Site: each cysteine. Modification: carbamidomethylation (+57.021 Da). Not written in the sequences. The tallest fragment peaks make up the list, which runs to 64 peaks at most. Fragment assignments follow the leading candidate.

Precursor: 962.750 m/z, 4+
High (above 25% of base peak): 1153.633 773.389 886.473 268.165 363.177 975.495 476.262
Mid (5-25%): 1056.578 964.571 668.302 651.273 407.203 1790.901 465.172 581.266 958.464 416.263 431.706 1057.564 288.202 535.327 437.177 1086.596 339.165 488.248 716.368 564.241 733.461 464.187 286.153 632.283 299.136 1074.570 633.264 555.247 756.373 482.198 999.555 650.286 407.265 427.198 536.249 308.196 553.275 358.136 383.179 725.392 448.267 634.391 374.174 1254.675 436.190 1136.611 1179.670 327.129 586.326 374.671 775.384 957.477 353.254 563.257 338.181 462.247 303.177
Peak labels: 268.165 int. PGL, 286.153 y(2)-NH3, 299.136 int. PNS, 303.177 y(2), 308.196 int. PPL, 327.129 b(3)-H2O, 338.181 int. THV, 358.136 int. GGNE, 363.177 int. PQH, 374.174 b(7)-H2O²⁺, 374.671 b(7)-NH3²⁺, 383.179 b(7)²⁺, 407.265 int. PPLV, 416.263 y(3), 431.706 b(8)²⁺, 462.247 int. VPQH, 464.187 b(4)-H2O, 465.172 b(4)-NH3, 476.262 int. PQHI, 482.198 b(4), 488.248 b(9)²⁺, 535.327 int. PPLVQ, 553.275 a(5), 563.257 b(5)-H2O, 564.241 b(5)-NH3, 581.266 b(5), 634.391 int. PPLVQV, 650.286 b(6)-H2O, 651.273 b(6)-NH3, 668.302 b(6), 716.368 y(6), 773.389 y(7), 886.473 y(8), 957.477 b(9)-H2O, 958.464 b(9)-NH3, 975.495 b(9), 999.555 y(9), 1056.578 y(10), 1136.611 y(11)-NH3, 1153.633 y(11), 1254.675 y(12)
Candidate: QDTHVSPPLVQVVPQHIPNSQQYTPGLLGGNEIQR as its M+1 isotope
Conf.: 0.30
Alternatives: QDTHVSPPLVQVVPQHIPN(+0.98)SQQYTPGLLGGNEIQR (0.15); QDTHVSPPLVQVVPQ(+0.98)HIPNSQQYTPGLLGGNEIQR (0.10); QDTHVSPPLVQVVPQHIPNSQ(+0.98)QYTPGLLGGNEIQR (0.10)
Measured neutral mass: 3846.971 Da (M+1 peak)

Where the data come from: The specimen is from Homo sapiens. Sample details: material: urinary exosomes. Enzyme used for proteolysis: trypsin. Peptides were fragmented with HCD.